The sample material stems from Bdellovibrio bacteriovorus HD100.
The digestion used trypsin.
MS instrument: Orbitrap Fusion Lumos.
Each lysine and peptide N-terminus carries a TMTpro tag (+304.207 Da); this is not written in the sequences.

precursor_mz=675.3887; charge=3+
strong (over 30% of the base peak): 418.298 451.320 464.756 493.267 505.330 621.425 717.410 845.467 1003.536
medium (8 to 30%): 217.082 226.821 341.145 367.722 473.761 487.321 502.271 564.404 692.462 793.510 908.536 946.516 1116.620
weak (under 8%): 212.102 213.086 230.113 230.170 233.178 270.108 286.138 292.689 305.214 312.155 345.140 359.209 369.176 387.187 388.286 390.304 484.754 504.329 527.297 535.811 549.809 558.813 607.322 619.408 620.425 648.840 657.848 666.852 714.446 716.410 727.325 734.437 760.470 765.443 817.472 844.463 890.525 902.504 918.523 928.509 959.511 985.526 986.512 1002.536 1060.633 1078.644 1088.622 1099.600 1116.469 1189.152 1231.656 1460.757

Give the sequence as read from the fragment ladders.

A precursor at m/z 675.3887 with charge 3+ means a neutral mass of 2023.144 Da.

y series, C-terminal residue first, counted from water plus a proton (19.018):
y1 451.320: +432.302 = K(+304.21)
y2 564.404: +113.084 = L/I
y3 621.425: +57.021 = G
y4 692.462: +71.037 = A
y5 793.510: +101.048 = T
y6 908.536: +115.026 = D
y8 1078.644: +170.108 = perhaps A + V, or G + L/I (order unknown)
Difference between MH+ and the last y ion: 945.51 = a gap, left open

b series, read from the N-terminus, starting from a proton (1.007):
b1 418.298: +417.291 = L/I with the terminal +304.21
b2 505.330: +87.032 = S
b4 717.410: +212.080 = perhaps D + P (order unknown)
b5 845.467: +128.057 = Q
b6 946.516: +101.049 = T
b7 1003.536: +57.020 = G
b8 1116.620: +113.084 = L/I
b9 1231.656: +115.036 = D
b ion 1460.757: +229.101 = perhaps Q + T (order unknown)
From the last b ion to the whole peptide (MH+, less water): 545.38 = perhaps K(+304.21) + L/I (order unknown)

So far the sequence reads LS(212.080 Da)QTGLDTAGLK, with masses in place of the unread parts. Mass does not tell L from I, so L stands for either.

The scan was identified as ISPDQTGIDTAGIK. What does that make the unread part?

212.080: PD, 212.080 by calculation
Its calculated mass is 2023.145 Da, and the precursor gives 2023.144.

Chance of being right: 0.99
Interpreted peaks: int. QT-H2O 212.102 | int. PD 213.086 | int. DT 217.082 | int. QT 230.113 | int. GID 286.138 | cleaved tag 305.214 | int. PDQ 341.145 | int. DQT 345.140 | int. TGID 387.187 | a1 390.304 | b1 418.298 | y1 451.320 | b2-H2O 487.321 | b2 505.330 | y2 564.404 | y3 621.425 | y4 692.462 | b4 717.410 | y5 793.510 | a5 817.472 | b5 845.467 | y6-H2O 890.525 | y6 908.536 | a6 918.523 | b6-H2O 928.509 | b6 946.516 | b7-H2O 985.526 | b7-NH3 986.512 | b7 1003.536 | y8-H2O 1060.633 | y8 1078.644 | a8 1088.622 | b8-NH3 1099.600 | b8 1116.620 | b9 1231.656 | b12 1460.757